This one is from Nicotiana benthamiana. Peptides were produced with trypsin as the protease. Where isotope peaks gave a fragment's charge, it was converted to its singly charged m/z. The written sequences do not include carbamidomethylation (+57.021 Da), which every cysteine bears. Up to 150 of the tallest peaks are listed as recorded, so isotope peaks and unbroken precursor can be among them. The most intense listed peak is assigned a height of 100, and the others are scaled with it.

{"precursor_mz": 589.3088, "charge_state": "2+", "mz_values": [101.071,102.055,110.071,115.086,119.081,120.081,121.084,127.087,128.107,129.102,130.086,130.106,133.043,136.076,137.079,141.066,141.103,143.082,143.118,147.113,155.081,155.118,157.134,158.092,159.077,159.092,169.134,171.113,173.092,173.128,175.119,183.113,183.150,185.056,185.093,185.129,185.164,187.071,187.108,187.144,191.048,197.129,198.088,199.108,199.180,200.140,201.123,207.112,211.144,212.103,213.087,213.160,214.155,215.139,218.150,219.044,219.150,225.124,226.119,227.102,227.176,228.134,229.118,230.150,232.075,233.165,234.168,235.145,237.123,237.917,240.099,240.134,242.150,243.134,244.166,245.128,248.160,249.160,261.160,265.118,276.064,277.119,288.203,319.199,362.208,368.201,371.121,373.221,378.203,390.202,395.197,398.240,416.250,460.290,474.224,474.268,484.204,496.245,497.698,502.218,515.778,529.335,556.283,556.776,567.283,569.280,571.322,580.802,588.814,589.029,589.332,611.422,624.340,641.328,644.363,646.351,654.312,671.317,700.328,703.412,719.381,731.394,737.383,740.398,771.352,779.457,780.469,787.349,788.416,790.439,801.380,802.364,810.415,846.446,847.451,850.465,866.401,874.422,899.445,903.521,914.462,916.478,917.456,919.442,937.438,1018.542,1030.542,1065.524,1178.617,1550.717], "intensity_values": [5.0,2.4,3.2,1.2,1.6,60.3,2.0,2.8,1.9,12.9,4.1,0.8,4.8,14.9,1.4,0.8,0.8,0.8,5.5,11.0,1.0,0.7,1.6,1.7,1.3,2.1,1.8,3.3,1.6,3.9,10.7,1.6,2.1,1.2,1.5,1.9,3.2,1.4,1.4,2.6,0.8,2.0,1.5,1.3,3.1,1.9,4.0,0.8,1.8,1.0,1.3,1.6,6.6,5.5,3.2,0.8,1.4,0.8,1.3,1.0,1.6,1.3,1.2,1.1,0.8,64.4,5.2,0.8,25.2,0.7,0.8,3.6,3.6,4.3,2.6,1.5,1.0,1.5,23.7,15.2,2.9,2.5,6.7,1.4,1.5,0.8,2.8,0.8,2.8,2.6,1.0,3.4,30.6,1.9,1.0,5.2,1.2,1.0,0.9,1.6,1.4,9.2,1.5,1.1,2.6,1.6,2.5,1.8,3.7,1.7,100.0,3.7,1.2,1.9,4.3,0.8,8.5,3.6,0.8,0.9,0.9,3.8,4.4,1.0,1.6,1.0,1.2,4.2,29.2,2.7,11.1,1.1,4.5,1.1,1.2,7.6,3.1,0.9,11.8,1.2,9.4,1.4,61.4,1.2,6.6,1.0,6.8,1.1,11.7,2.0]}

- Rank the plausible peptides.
  FLEGSN(+0.98)LPTAK (99%)

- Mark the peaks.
  - imm(E), 102.055
- imm(F), 120.081
- imm(F) 13C, 121.084
- y1-18, 129.102
- y1-17, 130.086
- y1-18 13C, 130.106
- y1, 147.113
- int. TA-18, 155.081
- int. EG-28, 159.077
- int. PT-28, 171.113
- int. TA, 173.092
- int. LP-28, 183.150
- int. EG, 187.071
- int. PT, 199.108
- y2-18, 200.140
- y2-17, 201.123
- int. LP, 211.144
- int. LE-28, 215.139
- y2, 218.150
- int. LE-18, 225.124
- int. N(+0.98)L, 229.118
- a2, 233.165
- a2 13C, 234.168
- int. LE, 243.134
- b2, 261.160
- y3, 319.199
- a3, 362.208
- b3, 390.202
- y4-18, 398.240
- y4, 416.250
- y10^2, 515.778
- y5, 529.335
- y6, 644.363
- y7, 731.394
- y8, 788.416
- y9-18, 899.445
- y9, 917.456
- y10, 1030.542